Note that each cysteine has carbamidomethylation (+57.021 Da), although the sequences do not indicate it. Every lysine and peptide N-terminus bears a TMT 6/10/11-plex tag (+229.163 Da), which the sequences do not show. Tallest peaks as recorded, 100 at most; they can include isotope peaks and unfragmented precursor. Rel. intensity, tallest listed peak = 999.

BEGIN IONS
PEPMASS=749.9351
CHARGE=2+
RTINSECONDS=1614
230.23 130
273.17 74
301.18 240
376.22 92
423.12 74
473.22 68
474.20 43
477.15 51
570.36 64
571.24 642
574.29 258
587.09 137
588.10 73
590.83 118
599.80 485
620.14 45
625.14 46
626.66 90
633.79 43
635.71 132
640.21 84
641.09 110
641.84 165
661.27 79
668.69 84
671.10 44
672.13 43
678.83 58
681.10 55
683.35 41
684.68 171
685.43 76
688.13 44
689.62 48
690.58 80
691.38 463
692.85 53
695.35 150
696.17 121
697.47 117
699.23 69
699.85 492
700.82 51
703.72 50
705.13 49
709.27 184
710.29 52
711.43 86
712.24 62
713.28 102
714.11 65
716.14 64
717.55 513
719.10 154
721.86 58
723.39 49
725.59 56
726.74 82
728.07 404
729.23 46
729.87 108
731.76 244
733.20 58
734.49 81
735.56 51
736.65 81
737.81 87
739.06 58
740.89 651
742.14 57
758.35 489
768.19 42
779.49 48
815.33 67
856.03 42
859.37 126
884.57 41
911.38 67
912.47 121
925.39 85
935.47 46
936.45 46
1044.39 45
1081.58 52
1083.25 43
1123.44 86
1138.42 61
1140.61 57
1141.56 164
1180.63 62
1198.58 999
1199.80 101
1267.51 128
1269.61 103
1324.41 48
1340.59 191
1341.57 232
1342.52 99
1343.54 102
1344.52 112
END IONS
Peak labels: 273.17 (a1+), 301.18 (b1+), 376.22 (y1+), 477.15 (y2+), 574.29 (y3+), 599.80 (y10++), 640.21 (b5+), 661.27 (y4+), 723.39 (b6-H2O+), 740.89 (precursor-H2O++), 758.35 (y5+), 859.37 (y6+), 925.39 (b8+), 1123.44 (b10+), 1180.63 (y10-H2O+), 1198.58 (y10+)
Sequence: APGGQTPSPTK 99%
Elemental formula: C60[13C]8H113N15[15N]2O20 | Calculated monoisotopic mass: 1497.8557 Da | Mass error: -0.0 ppm | Explained intensity: 30% | Cleavages seen: 7 of 10 | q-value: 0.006

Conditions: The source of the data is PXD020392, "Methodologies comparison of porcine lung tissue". Sample from Sus scrofa domesticus. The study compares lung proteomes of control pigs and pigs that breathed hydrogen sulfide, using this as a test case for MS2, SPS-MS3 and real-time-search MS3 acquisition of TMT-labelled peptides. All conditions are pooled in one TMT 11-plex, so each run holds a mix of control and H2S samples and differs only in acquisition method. Recorded for this sample: material: lung tissue; tmt mix: control and hydrogen sulfide inhalation lung samples; fraction: fraction 4. Proteins were cut into peptides with trypsin. Spectra from Orbitrap Fusion Lumos, fragmentation method CID. Low-resolution MS/MS; allow 0.5 m/z on fragment masses.